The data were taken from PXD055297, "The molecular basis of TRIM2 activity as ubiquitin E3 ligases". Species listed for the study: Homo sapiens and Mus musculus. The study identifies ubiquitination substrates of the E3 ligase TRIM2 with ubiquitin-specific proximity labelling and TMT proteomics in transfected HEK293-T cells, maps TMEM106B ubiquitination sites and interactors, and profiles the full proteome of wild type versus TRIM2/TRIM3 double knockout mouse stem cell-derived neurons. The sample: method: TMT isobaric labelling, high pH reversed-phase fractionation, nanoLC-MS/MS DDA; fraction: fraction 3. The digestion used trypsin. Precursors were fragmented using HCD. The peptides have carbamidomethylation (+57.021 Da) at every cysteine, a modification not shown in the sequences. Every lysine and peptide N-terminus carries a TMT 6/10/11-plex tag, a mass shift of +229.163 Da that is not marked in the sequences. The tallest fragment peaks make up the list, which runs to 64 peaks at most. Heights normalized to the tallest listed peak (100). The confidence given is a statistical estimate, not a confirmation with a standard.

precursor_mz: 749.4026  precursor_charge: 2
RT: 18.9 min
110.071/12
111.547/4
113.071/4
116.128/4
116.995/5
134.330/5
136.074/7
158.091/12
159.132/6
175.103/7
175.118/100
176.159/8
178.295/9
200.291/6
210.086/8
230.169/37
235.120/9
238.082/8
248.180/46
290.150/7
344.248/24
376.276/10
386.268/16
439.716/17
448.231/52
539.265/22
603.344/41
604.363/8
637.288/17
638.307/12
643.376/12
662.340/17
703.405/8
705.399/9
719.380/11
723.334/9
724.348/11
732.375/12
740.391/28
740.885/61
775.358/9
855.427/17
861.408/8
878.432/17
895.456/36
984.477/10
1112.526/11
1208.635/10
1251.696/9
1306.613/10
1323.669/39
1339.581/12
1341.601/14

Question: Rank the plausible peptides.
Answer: {"RQEHDISLDR": "99%"}

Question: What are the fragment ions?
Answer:
ion	m/z
imm. H	110.071
y1-NH3	158.091
y1	175.118
cleaved tag	230.169
y2	290.150
b1	386.268
b5-NH3²⁺	439.716
b5²⁺	448.231
y5	603.344
b3	643.376
b9²⁺	662.340
precursor-H2O²⁺	740.391
precursor-NH3²⁺	740.885
y7	855.427
b5-NH3	878.432
b5	895.456
y8	984.477
y9	1112.526
b8	1208.635
b9	1323.669

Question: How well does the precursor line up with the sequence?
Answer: Referenced to the computed m/z of 749.4022, the error is +0.5 ppm.